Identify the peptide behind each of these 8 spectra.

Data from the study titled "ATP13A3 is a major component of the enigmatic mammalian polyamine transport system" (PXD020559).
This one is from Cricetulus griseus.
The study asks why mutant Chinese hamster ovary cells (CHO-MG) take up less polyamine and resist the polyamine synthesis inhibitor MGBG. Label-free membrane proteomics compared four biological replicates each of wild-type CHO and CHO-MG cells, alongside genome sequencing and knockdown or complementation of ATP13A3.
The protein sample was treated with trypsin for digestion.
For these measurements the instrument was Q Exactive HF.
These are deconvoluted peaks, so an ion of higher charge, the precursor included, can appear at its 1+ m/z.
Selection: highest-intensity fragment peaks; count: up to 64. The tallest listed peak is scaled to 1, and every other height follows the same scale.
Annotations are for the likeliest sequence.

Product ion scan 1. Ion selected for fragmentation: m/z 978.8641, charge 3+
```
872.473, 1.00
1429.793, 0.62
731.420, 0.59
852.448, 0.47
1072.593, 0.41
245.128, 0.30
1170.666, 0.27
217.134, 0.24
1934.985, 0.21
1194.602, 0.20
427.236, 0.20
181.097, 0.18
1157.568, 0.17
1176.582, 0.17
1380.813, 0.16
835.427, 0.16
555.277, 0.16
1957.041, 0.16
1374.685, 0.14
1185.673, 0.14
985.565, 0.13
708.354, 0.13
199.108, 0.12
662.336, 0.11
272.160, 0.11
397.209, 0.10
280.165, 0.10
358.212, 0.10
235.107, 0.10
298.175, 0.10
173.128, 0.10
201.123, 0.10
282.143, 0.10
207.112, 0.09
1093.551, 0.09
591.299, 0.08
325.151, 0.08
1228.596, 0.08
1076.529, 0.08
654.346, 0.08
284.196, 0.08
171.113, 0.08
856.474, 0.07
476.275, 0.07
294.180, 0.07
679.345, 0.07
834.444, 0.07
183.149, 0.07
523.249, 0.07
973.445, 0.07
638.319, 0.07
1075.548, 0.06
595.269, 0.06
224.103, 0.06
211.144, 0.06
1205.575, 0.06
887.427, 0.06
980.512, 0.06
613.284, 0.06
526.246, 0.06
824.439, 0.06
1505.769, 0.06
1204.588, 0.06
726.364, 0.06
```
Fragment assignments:
- 476.275: y4+
- 591.299: y5+
- 662.336: y6+
- 872.473: y8+
- 985.565: y9+
- 1072.593: y10+
- 1185.673: y11+
- 1429.793: y13+
- 199.108: b2+
- 298.175: b3+
- 852.448: b8+
- 1093.551: b11+
- 1194.602: b12+
- 181.097: b2-H2O+
- 280.165: b3-H2O+
- 834.444: b8-H2O+
- 835.427: b8-NH3+
- 1075.548: b11-H2O+
- 1076.529: b11-NH3+
- 1176.582: b12-H2O+
- 1374.685: b14-H2O+
- 171.113: a2+
- 173.128: int(IS-CO)
- 183.149: int(LP-CO)
- 201.123: int(IS)
- 211.144: int(LP)
- 217.134: int(PF-CO)
- 245.128: int(PF)
- 294.180: int(PVP)
- 358.212: int(IPF)
- 397.209: int(PLAD)
- 555.277: int(PETNL)
- 613.284: int(PLADES)
- 638.319: int(PVPETN)
Top candidate: TPVPETNLPGSTPTIPFISLPLADESIK - very likely, 90%
Modifications: none

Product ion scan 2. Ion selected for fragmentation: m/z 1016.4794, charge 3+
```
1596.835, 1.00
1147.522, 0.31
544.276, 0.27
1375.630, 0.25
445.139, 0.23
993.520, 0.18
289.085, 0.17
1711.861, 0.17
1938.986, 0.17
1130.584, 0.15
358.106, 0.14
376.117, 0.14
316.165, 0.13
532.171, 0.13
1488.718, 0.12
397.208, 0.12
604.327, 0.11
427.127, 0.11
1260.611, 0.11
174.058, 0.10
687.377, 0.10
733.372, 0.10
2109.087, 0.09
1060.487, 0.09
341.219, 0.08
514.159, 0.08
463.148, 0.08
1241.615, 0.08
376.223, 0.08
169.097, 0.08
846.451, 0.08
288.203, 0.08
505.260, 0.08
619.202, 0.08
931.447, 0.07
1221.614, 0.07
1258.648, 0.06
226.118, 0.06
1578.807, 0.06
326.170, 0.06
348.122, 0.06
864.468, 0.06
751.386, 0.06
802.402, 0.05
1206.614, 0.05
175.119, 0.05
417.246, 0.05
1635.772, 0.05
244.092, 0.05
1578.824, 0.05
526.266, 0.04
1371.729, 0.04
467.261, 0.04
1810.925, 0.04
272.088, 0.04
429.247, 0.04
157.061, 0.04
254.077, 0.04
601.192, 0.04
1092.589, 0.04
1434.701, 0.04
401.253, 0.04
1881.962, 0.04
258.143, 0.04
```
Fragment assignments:
- 376.223: y3+
- 505.260: y4+
- 604.327: y5+
- 733.372: y6+
- 846.451: y7+
- 993.520: y8+
- 1130.584: y9+
- 1258.648: y10+
- 1371.729: y11+
- 1596.835: y13+
- 1711.861: y14+
- 1810.925: y15+
- 1881.962: y16+
- 1938.986: y17+
- 2109.087: y19+
- 174.058: b1+
- 289.085: b2+
- 376.117: b3+
- 463.148: b4+
- 258.143: y2-NH3+
- 1241.615: y10-NH3+
- 1578.824: y13-H2O+
- 358.106: b3-H2O+
- 445.139: b4-H2O+
- 532.171: b5-H2O+
- 619.202: b6-H2O+
- 348.122: a3+
- 226.118: int(PQ)
- 341.219: int(LGAV)
- 467.261: int(PQLQ)
- 751.386: int(PQLQHF)
Top candidate: (+42.01)-MDSSSSSSGAGLGAVDPQLQHFIEVETQK - near certain, 99%
Modifications: acetylation on the N-terminus

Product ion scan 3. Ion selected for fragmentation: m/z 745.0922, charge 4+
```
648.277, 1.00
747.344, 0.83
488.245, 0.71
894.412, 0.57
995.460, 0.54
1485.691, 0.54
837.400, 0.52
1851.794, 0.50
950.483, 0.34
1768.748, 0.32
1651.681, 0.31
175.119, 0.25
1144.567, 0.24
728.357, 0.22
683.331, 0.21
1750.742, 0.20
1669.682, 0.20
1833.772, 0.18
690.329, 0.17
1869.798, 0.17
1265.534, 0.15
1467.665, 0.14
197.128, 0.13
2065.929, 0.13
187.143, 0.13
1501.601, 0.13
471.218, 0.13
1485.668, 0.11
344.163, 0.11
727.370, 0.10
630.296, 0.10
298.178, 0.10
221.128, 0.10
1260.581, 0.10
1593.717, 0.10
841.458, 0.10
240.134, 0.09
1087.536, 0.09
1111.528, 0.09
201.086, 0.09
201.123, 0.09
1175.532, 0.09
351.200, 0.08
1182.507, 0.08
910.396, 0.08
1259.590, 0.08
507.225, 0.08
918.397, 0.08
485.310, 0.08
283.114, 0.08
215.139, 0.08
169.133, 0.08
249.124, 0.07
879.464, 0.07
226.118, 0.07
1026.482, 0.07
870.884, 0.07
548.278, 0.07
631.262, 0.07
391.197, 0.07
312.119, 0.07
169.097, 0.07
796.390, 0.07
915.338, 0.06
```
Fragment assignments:
- 175.119: y1+
- 391.197: y3+
- 488.245: y4+
- 648.277: y5+
- 747.344: y6+
- 894.412: y7+
- 995.460: y8+
- 1501.601: b13+
- 1669.682: b15+
- 1768.748: b16+
- 1869.798: b17+
- 471.218: y4-NH3+
- 312.119: b3-H2O+
- 1651.681: b15-H2O+
- 1750.742: b16-H2O+
- 1851.794: b17-H2O+
- 2065.929: b19-H2O+
- 169.097: int(PA)
- 187.143: int(TI-CO)
- 197.128: int(TI-H2O)
- 201.086: int(EA)
- 201.123: int(VT)
- 215.139: int(TI)
- 221.128: int(TF-CO)
- 249.124: int(TF)
Top candidate: EEAEKPDFC(+57.02)NGHSPAVTITFVC(+57.02)PSER - very likely, 90%
Modifications: carbamidomethylation on C9 and carbamidomethylation on C22

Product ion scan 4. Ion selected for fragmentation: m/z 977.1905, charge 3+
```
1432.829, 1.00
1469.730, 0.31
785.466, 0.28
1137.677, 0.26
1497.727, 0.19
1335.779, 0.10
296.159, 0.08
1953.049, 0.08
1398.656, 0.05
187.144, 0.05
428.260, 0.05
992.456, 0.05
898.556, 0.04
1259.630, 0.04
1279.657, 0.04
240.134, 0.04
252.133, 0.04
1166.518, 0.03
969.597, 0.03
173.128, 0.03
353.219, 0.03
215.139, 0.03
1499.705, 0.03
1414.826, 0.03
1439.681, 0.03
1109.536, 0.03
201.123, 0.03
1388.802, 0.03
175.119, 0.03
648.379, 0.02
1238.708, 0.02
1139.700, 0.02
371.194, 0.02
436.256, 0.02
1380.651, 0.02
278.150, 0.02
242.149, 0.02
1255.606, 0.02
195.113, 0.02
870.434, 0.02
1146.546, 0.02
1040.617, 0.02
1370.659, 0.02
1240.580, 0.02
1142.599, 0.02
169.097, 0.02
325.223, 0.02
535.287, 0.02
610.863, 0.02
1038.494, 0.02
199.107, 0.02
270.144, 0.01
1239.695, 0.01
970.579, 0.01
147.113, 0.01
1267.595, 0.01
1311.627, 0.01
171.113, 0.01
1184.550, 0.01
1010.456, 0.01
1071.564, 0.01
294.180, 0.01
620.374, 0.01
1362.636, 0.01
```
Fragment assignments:
- 175.119: y1+
- 428.260: y4+
- 785.466: y7+
- 898.556: y8+
- 969.597: y9+
- 1040.617: y10+
- 1137.677: y11+
- 1335.779: y13+
- 1432.829: y14+
- 215.139: b2+
- 870.434: b8+
- 1240.580: b12+
- 1311.627: b13+
- 1398.656: b14+
- 1497.727: b15+
- 610.863: y12-H2O++
- 1414.826: y14-H2O+
- 371.194: b4-H2O+
- 1380.651: b14-H2O+
- 187.144: a2+
- 1370.659: a14+
- 1469.730: a15+
- 169.097: int(PA)
- 171.113: int(PT-CO)
- 173.128: int(LS-CO)
- 195.113: int(PP)
- 199.107: int(PT)
- 201.123: int(LS)
- 240.134: int(PAA)
- 252.133: int(TPA-H2O)
- 270.144: int(TPA)
- 278.150: int(PPT-H2O)
- 294.180: int(VPP)
- 296.159: int(PPT)
- 353.219: int(PAAL)
- 535.287: int(PPTPAA)
Top candidate: TLSSPNNRPSGEASVPPTPAALPFLPVGR - near certain, 99%
Modifications: none

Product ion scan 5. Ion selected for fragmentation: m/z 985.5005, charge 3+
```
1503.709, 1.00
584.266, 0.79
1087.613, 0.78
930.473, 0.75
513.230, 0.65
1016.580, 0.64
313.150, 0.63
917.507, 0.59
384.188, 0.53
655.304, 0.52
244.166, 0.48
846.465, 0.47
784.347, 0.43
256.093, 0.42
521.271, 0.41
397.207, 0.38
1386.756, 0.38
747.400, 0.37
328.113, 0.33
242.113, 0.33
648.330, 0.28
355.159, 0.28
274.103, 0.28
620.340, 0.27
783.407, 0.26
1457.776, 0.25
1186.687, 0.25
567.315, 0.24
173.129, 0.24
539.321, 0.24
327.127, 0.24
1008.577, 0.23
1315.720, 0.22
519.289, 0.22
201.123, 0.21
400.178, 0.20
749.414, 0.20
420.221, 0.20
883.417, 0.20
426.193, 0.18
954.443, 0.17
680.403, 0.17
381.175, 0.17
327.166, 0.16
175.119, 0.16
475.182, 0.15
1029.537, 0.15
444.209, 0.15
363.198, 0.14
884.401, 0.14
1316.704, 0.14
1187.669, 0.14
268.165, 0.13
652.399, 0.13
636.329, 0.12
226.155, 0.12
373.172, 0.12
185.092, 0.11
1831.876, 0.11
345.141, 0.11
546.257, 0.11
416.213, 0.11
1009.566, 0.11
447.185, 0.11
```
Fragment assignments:
- 244.166: y2+
- 521.271: y5+
- 620.340: y6+
- 783.407: y7+
- 930.473: y8+
- 1029.537: y9+
- 1503.709: y13+
- 1831.876: y16+
- 274.103: b3+
- 373.172: b4+
- 444.209: b5+
- 226.155: y2-H2O+
- 256.093: b3-H2O+
- 355.159: b4-H2O+
- 426.193: b5-H2O+
- 416.213: a5+
- 268.165: int(VAP)
- 328.113: int(PDD)
- 397.207: int(PGLE)
- 475.182: int(PDDF)
- 567.315: int(PGLEGL)
Top candidate: GDTVAPGLEGLLSLQPDDFVFYVGGYPK - very likely, 90%
Modifications: none

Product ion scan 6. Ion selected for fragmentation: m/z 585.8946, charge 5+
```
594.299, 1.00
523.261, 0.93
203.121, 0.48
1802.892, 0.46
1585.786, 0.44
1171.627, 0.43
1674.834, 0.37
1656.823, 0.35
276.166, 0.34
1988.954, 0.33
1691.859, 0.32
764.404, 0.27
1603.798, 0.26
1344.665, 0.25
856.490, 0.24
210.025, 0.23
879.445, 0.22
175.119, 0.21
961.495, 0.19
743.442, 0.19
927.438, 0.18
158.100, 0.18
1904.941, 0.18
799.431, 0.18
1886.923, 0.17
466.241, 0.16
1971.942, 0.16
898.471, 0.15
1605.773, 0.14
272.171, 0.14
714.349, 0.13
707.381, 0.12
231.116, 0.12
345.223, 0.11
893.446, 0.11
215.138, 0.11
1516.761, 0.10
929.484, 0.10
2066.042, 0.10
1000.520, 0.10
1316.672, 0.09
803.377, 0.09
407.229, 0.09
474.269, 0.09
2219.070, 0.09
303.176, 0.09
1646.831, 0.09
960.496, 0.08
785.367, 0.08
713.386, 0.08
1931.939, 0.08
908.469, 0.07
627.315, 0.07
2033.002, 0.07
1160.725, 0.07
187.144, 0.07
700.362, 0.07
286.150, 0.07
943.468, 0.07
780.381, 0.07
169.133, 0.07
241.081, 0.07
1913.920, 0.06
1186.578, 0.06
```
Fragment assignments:
- 175.119: y1+
- 303.176: y2+
- 466.241: y3+
- 523.261: y4+
- 594.299: y5+
- 707.381: y6+
- 764.404: y7+
- 893.446: y8+
- 231.116: b2+
- 700.362: b13++
- 1904.941: b18+
- 2033.002: b19+
- 2219.070: b21+
- 286.150: y2-NH3+
- 1886.923: b18-H2O+
- 203.121: a2+
Top candidate: MVPVHSSHSAPIRPSYSAQEGLAGYQR - very likely, 90%
Modifications: none

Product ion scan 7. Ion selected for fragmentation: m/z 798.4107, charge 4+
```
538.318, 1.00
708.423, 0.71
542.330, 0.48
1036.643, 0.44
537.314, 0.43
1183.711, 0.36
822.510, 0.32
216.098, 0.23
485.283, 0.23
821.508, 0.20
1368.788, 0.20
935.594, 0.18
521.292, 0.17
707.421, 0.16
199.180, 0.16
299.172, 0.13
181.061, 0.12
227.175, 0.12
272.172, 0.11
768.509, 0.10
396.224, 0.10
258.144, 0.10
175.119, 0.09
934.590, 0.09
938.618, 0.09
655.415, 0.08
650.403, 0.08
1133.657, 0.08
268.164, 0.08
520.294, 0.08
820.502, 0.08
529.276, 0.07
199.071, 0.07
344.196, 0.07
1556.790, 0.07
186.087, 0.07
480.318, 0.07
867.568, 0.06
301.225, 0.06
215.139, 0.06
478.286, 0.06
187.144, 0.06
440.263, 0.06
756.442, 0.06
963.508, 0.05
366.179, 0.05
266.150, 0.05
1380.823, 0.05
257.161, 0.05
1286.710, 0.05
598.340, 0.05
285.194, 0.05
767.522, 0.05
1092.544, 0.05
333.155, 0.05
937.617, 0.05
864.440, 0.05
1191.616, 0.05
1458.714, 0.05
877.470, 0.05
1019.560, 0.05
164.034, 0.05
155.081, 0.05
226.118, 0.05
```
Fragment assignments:
- 542.330: y5+
- 655.415: y6+
- 768.509: y7+
- 867.568: y8+
- 1133.657: y10+
- 1286.710: y24++
- 963.508: y27+++
- 216.098: b2+
- 1458.714: b28++
- 257.161: y2-H2O+
- 258.144: y2-NH3+
- 1019.560: y19-NH3++
- 199.071: b2-NH3+
Top candidate: SQSSNDTFPTAMHIAAAVEVHEVLLPGLQK - very likely, 90%
Modifications: none

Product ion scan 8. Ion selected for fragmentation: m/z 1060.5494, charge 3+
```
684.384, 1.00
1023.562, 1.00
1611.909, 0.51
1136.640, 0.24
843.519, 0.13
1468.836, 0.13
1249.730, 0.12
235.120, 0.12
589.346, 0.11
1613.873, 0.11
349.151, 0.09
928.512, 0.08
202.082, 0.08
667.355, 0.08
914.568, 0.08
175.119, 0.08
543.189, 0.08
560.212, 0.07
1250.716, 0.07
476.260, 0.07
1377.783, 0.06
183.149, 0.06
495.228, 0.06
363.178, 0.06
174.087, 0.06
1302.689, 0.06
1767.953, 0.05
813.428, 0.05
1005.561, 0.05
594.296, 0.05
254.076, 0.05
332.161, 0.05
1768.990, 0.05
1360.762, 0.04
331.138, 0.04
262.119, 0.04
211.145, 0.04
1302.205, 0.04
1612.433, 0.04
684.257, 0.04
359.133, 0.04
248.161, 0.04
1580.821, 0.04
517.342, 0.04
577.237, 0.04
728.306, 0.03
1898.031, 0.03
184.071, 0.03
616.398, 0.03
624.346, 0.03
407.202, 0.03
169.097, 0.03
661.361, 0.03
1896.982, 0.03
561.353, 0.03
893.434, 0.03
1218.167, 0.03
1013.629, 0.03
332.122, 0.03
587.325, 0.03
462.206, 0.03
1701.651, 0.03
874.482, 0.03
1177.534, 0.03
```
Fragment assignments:
- 175.119: y1+
- 587.325: y5+
- 684.384: y6+
- 813.428: y7+
- 1023.562: y9+
- 1136.640: y10+
- 1249.730: y11+
- 1377.783: y12+
- 1611.909: y14+
- 1005.561: y18++
- 1218.167: y21++
- 1302.205: y23++
- 202.082: b2+
- 349.151: b3+
- 577.237: b5+
- 667.355: y6-NH3+
- 1360.762: y12-NH3+
- 184.071: b2-H2O+
- 331.138: b3-H2O+
- 332.122: b3-NH3+
- 560.212: b5-NH3+
- 728.306: b7-NH3+
- 174.087: a2+
- 169.097: int(PA)
- 183.149: int(LP-CO)
- 211.145: int(LP)
- 235.120: int(PH)
- 262.119: int(FN)
- 332.161: int(PAY)
- 363.178: int(PHQ)
- 476.260: int(PHQL)
- 589.346: int(PHQLL)
- 594.296: int(PAYYV)
Top candidate: NSFNNPAYYVLEGVPHQLLPLEPPPFAR - near certain, 99%
Modifications: none